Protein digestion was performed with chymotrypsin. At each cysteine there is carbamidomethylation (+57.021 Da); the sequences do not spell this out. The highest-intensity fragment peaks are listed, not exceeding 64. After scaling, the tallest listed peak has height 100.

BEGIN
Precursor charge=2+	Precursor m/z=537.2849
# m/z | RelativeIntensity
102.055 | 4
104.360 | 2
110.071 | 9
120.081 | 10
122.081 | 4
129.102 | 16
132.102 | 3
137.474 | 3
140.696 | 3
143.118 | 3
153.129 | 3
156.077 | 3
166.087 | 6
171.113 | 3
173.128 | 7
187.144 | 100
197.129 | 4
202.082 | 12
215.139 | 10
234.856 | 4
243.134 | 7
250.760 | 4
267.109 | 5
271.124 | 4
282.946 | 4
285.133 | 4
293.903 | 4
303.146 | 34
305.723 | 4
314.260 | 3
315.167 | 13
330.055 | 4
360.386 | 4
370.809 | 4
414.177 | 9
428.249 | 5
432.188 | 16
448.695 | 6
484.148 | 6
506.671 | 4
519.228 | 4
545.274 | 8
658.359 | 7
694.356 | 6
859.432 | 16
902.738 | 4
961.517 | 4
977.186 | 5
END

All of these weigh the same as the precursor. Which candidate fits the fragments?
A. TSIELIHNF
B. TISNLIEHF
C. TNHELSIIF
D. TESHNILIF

Answer B: TISNLIEHF. Matched b and y ions: 1 for A, 7 for B, 1 for C and 1 for D.

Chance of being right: 99%
Assignments:
ion	m/z
y1	166.087
y2	303.146
y3	432.188
y4	545.274
y5	658.359
y7	859.432
b2	215.139
y2-18	285.133
y3-18	414.177
b2-18	197.129
a2	187.144
int. SN	202.082
int. IE	243.134
int. EH	267.109
int. ISN	315.167
int. ISNL	428.249
imm. E	102.055
imm. H	110.071
imm. F	120.081